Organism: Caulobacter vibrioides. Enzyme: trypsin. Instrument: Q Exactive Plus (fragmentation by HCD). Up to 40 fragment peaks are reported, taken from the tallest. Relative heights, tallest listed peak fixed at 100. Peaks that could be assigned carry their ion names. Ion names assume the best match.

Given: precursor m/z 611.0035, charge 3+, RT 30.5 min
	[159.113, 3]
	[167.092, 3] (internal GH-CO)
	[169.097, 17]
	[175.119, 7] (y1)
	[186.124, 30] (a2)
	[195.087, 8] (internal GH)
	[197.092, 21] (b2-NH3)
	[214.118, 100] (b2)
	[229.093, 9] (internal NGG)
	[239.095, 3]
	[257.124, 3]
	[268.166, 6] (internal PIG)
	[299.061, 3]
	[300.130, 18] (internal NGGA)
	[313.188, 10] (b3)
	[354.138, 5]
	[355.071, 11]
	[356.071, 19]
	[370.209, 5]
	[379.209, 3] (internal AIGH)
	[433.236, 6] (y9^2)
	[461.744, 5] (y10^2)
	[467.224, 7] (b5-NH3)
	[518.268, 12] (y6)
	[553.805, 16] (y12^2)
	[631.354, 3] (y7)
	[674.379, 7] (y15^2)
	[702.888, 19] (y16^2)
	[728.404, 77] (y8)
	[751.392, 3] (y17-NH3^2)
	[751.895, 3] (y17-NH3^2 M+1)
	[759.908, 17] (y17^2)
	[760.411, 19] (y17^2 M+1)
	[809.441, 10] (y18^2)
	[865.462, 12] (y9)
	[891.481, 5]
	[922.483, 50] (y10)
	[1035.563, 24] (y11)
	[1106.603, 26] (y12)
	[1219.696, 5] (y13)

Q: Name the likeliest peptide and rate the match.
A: {"VNVNGGAIAIGHPIGASGAR": "99%"}